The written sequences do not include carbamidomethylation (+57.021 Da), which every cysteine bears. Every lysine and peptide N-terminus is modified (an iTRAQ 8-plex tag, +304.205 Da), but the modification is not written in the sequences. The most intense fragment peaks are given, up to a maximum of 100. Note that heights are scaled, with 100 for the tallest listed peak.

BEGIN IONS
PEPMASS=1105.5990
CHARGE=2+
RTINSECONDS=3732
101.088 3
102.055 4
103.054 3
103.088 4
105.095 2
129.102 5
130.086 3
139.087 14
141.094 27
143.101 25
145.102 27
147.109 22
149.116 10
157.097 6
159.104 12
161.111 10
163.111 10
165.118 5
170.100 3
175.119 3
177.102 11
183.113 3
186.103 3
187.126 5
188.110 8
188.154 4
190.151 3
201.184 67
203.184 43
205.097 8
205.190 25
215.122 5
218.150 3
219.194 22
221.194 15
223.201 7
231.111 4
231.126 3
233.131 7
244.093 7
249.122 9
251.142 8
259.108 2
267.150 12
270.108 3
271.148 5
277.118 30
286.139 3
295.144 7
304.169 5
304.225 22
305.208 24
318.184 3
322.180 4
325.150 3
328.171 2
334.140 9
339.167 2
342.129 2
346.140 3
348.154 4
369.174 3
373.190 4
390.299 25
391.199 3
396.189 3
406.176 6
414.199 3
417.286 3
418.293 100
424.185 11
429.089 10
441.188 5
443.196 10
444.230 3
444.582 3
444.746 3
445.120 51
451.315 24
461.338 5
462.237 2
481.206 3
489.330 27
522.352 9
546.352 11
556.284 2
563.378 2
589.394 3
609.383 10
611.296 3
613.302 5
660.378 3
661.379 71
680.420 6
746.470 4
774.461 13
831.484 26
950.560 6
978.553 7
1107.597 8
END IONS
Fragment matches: 451.32 -> y1 +K | 522.35 -> y2 +A | 609.38 -> y3 +S | 680.42 -> y4 +A | 418.29 -> b1 +L | 489.33 -> b2 +A | 546.35 -> b3 +G | 661.38 -> b4 +D | 774.46 -> b5 +L | 831.48 -> b6 +G | 978.55 -> b7 +F | 1107.60 -> b8 +E | 390.30 -> a1 | 461.34 -> a2 | 746.47 -> a5 | 950.56 -> a7 | 244.09 -> internal AGD | 286.14 -> internal GDL | 318.18 -> internal LGF | 334.14 -> internal GFE | 348.15 -> internal FEA | 406.18 -> internal FEF-18 | 424.19 -> internal FEF | 481.21 -> internal GFEF | 102.06 -> Imm-E | 305.21 -> cleaved tag
Top candidate: LAGDLGFEFFEASAK
Certainty: very high, 99%
Monoisotopic mass: 2209.1880 Da
Protein: GTP-binding protein Rab-3D (Rab3d, Q63942)
Residues: 153-167

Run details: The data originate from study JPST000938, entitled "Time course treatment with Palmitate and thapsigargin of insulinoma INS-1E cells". The sample comes from Rattus rattus. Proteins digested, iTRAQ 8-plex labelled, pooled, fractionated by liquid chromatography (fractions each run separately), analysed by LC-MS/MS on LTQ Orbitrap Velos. The sample: material: INS-1E insulinoma cells; strain: INS-1E. Digested with trypsin. Fragment spectra were generated by HCD and measured on LTQ Orbitrap Velos.